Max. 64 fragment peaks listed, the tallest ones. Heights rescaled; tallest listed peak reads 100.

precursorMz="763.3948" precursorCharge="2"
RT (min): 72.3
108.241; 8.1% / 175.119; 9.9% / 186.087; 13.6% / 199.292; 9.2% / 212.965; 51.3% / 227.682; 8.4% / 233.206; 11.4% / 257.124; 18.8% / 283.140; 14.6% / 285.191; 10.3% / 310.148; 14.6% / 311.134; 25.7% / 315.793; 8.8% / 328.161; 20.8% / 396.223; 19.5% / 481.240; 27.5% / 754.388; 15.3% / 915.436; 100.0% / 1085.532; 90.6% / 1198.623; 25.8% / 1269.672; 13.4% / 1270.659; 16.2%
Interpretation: GAAGALM[Dioxidation]VYDITRR (confidence 25%)
Peak assignments: [(175.119, "y1"), (257.124, "b4"), (310.148, "b5-H2O"), (328.161, "b5"), (754.388, "p-H2O++"), (1085.532, "y8"), (1198.623, "y9"), (1269.672, "y10")]

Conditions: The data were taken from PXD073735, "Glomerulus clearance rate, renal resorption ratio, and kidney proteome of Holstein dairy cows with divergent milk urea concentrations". Sample organism: Bos taurus. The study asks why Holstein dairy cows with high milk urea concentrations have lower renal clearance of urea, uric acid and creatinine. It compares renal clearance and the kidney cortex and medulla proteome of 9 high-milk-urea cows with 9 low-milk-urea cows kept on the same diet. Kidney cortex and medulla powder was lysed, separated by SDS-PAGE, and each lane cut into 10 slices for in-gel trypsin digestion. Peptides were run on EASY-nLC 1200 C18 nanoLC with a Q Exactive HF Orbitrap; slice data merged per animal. Sample conditions: strain: German Holstein; material: kidney cortex and medulla; medium: total mixed ration, 15% crude protein. Digest: trypsin. Tandem mass spectra were obtained on Q Exactive HF.